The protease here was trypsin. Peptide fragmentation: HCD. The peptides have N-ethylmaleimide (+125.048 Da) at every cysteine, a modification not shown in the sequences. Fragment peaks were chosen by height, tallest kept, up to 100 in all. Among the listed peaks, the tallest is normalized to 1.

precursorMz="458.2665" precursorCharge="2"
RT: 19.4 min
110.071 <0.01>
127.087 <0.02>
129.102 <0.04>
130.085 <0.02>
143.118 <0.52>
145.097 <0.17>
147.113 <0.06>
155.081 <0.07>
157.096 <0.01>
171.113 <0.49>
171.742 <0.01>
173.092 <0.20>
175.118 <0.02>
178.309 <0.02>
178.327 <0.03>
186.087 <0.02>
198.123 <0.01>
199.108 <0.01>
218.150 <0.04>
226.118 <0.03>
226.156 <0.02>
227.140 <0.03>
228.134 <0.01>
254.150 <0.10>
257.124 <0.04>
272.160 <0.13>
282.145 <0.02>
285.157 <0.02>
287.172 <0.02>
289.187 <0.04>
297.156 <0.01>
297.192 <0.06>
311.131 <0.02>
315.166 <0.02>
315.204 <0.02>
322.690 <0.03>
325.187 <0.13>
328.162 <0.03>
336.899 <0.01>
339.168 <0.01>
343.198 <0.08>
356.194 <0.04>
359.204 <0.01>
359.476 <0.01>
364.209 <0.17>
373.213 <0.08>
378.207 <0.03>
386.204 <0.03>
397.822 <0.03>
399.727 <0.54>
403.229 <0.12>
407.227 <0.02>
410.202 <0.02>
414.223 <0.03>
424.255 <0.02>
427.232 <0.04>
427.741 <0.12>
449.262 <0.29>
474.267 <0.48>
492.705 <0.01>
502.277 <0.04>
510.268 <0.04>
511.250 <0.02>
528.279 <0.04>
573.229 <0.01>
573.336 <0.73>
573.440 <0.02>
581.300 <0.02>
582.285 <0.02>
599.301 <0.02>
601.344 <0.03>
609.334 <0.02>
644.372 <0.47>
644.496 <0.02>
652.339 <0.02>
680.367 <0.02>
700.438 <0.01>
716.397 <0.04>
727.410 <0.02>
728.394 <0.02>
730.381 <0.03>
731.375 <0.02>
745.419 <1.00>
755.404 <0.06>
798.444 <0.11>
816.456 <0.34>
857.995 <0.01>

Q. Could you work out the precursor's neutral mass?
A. 914.518 Da, obtained as 2 × (m/z − 1.00728).

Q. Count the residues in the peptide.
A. 10 amino acid residues.

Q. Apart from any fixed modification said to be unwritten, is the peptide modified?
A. Negative.

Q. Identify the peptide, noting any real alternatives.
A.
* VATAVANAAK, probability 99%

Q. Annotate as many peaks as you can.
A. [(147.11, "y1"), (218.15, "y2"), (289.19, "y3"), (403.23, "y4"), (474.27, "y5"), (573.34, "y6"), (287.17, "y6^2"), (644.37, "y7"), (322.69, "y7^2"), (745.42, "y8"), (373.21, "y8^2"), (816.46, "y9"), (171.11, "b2"), (272.16, "b3"), (343.20, "b4"), (129.10, "y1-H2O"), (130.09, "y1-NH3"), (386.20, "y4-NH3"), (727.41, "y8-H2O"), (728.39, "y8-NH3"), (364.21, "y8-H2O^2"), (798.44, "y9-H2O"), (399.73, "y9-H2O^2"), (254.15, "b3-H2O"), (325.19, "b4-H2O"), (424.26, "b5-H2O"), (609.33, "b7-H2O"), (680.37, "b8-H2O"), (143.12, "a2"), (315.20, "a4"), (449.26, "precursor-H2O^2"), (145.10, "int(AT-CO)"), (155.08, "int(AT-H2O)"), (173.09, "int(AT)"), (186.09, "int(AN)"), (257.12, "int(ANA)"), (285.16, "int(VAN)"), (328.16, "int(ANAA)"), (356.19, "int(AVAN)")]

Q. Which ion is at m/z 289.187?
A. m/z: 289.187 | Ion: y3 | Description: the last 3 residues (AAK), charge 1+